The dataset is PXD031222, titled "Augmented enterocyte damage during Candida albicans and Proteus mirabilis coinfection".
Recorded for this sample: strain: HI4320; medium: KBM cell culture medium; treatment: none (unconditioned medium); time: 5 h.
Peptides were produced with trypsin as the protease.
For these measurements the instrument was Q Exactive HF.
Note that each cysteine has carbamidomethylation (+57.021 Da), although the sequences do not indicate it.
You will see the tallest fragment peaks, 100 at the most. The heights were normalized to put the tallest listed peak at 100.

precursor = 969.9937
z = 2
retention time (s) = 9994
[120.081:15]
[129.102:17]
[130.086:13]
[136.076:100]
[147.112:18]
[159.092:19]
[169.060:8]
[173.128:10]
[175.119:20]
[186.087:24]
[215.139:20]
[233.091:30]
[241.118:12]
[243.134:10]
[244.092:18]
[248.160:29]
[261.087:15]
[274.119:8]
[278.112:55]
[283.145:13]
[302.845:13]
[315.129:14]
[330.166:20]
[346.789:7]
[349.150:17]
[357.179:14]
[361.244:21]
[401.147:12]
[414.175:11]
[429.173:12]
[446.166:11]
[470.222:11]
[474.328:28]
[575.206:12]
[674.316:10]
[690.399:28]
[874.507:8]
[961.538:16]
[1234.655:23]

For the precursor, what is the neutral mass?
In daltons, 1937.973, from (m/z − 1.00728) × 2.

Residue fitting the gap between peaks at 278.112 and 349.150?
Subtraction gives 71.038, which matches the residue mass of alanine (A) (71.037).

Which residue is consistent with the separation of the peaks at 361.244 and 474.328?
The step is 113.084; leucine or isoleucine (L/I) has residue mass 113.084 and matches it.

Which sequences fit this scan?
YNANELSWSAISELLTK
Match probability: 99%
Lower-ranked matches: -

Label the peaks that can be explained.
immonium Y	136.076
b2	278.112
y2	248.160
y4	474.328
y6	690.399
int NA	186.087
y11	1234.655
y3	361.244
int LT	215.139
int ELS	330.166
immonium W	159.092
int NE	244.092
y1	147.112
b3	349.150
y1-18	129.102
y9	961.538
b2-17	261.087
int ANE	315.129
y1-17	130.086
b5-17	575.206
int NANE	429.173
b4-17	446.166
int EL	243.134
int SW	274.119
y8	874.507

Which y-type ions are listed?
y1, y2, y3, y4, y6, y8, y9 and y11.